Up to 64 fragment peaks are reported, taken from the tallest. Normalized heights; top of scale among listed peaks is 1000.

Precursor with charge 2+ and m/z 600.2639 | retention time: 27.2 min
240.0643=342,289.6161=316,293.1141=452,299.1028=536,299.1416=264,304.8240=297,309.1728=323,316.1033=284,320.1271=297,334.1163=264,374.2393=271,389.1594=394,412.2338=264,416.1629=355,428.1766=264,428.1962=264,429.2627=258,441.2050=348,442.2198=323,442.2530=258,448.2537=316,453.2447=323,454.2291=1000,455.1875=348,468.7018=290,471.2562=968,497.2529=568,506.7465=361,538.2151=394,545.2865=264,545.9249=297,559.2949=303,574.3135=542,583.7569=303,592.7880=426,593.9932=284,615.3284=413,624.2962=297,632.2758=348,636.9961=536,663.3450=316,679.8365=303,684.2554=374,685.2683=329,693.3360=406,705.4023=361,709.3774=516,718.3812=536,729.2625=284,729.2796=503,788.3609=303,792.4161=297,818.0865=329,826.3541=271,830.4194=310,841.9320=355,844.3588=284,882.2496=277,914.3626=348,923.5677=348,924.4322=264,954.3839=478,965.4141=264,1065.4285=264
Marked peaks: y4+ (471.2562), y8+ (965.4141), b6+ (729.2796), b8+ +PQ (954.3839), y4-H2O+ (453.2447), y4-NH3+ (454.2291), b9-NH3+ (1065.4285)
Interpretation: AYYEDSPQQV
Match probability: 0.55
Alternatives: n/a
Neutral mass: 1198.513 Da

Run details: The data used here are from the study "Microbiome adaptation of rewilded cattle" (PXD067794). The sample was obtained from Bos taurus. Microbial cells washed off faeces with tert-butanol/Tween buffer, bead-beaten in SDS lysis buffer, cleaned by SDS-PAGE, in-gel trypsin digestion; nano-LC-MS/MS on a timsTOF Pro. The sample: material: feces; setting: rewilded free-ranging herd, forest and coastal foraging; extract: microbial cell protein, in-gel tryptic digest. Digestion of the proteins employed trypsin. The instrument was timsTOF Pro.